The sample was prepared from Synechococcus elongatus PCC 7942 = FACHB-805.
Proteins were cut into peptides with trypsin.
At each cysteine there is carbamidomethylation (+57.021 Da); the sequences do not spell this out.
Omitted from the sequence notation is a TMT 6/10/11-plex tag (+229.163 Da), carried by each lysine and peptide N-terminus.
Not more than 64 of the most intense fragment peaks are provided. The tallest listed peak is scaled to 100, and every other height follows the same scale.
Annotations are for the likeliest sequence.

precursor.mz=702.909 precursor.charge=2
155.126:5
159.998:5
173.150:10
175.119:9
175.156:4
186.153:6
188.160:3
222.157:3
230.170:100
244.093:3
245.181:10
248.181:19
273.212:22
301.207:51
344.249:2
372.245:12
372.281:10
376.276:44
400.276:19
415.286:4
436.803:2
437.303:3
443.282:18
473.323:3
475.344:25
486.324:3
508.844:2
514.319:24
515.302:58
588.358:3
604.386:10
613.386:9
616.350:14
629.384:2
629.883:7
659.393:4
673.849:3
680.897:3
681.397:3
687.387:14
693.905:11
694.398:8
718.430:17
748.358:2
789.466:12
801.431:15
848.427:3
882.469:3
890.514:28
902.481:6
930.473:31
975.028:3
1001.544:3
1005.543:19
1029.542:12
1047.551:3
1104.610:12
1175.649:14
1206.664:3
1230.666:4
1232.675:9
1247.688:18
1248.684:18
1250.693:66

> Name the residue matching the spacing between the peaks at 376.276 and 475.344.
They sit 99.068 apart, and that matches valine (V) (residue mass 99.068).

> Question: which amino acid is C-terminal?
The residue is lysine (K).

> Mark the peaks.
{"230.170": "cleaved tag", "515.302": "b3", "301.207": "b1", "376.276": "y1", "930.473": "b7", "890.514": "y6", "475.344": "y2", "273.212": "a1", "400.276": "b2", "1005.543": "y7", "718.430": "y4", "801.431": "b6", "687.387": "b5", "616.350": "b4", "1104.610": "y8", "1029.542": "b8", "789.466": "y5", "693.905": "precursor-H2O(2+)", "372.281": "a2", "604.386": "y3", "694.398": "precursor-NH3(2+)", "902.481": "a7", "659.393": "a5", "244.093": "internal NE", "1001.544": "a8", "588.358": "a4"}

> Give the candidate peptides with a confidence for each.
AVDTANEVK 0.99

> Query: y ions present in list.
y1, y2, y3, y4, y5, y6, y7 and y8.

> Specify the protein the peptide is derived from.
Large ribosomal subunit protein uL22 (rplV, Q31L12), residues 2 to 10.

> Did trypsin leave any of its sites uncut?
No, none.

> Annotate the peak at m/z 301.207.
The peak at m/z 301.207 belongs to b1, i.e. the first residue (A), charge 1+.